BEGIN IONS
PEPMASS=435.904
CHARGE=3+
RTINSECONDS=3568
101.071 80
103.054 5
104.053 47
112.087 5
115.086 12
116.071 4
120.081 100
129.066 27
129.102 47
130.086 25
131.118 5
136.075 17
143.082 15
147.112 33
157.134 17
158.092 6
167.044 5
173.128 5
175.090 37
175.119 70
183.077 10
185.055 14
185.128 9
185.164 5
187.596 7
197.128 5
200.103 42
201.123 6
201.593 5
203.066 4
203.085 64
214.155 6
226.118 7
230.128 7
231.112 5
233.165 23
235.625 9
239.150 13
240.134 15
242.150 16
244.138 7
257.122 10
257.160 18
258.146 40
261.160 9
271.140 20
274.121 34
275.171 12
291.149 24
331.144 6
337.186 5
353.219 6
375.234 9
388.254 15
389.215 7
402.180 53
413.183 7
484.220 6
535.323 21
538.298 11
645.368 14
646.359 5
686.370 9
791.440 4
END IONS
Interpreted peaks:
101.07	Imm-Q
104.05	Imm-M
115.09	internal AA-CO
120.08	Imm-F
129.07	internal GA
129.10	y1-H2O
130.09	y1-NH3
143.08	internal AA
147.11	y1
175.09	a2
200.10	internal AQ
203.09	b2
214.16	internal QI-CO
233.17	internal FL-CO
242.15	internal QI
257.12	internal GAQ
257.16	y2-H2O
258.15	y2-NH3
261.16	internal FL
271.14	internal AAQ
274.12	b3
275.17	y2
388.25	y3
389.22	internal QFL
402.18	b4
535.32	y4
646.36	y5-NH3
791.44	y7
Sequence: MAAQIGAQFLQK
Conf.: 99%
Explained intensity: 69%
Backbone bonds with an ion: 8 of 11
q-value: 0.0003
Observed mass: 1304.690 Da

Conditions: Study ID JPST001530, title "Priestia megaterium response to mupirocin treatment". Organism of origin: Priestia megaterium NBRC 15308 = ATCC 14581. The sample: strain: NBRC 15308 (ATCC 14581). Proteolysis was carried out with trypsin. Run on Q Exactive.